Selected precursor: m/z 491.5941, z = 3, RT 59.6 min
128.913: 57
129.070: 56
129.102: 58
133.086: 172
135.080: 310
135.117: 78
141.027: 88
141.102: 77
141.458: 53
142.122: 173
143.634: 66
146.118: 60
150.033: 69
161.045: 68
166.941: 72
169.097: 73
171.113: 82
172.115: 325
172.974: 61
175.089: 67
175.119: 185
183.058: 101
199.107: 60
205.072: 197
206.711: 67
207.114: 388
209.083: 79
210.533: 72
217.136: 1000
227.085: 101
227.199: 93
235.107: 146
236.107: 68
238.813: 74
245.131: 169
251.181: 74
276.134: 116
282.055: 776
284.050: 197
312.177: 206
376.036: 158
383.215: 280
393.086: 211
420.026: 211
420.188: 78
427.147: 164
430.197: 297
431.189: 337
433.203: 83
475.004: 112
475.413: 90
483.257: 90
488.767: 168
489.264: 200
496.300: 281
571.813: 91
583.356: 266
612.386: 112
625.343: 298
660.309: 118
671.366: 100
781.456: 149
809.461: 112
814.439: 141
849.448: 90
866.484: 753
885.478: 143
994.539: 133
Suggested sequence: MLSFQGLAELAHR, high
Mods: none
Formula: C65H105N19O18S
Calculated mass: 1471.7606 Da
Share of listed intensity explained: 34%
Backbone bonds with an ion: 10 of 12
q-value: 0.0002
Protein: UDP-N-acetylglucosamine--peptide N-acetylglucosaminyltransferase 110 kDa subunit (OGT, O15294)
Protein's organism: Homo sapiens
Annotation: y1 = 175.119, a2 = 217.136, b2 = 245.131, y2 = 312.177, y3 = 383.215, int. SFQG = 420.188, y9-H2O 2+ = 488.767, y9-NH3 2+ = 489.264, y4 = 496.300, y5 = 625.343, y12 2+ = 671.366, y7 = 809.461, y8 = 866.484, y9 = 994.539

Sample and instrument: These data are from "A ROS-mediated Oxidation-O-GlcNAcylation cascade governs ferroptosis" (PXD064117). organism=Homo sapiens. Experimental condition: material: gel band of OGT protein; extract: SDS-PAGE in-gel trypsin digest. The sample was digested using trypsin. The mass spectrometer used was Orbitrap Fusion Lumos, with HCD as the fragmentation method.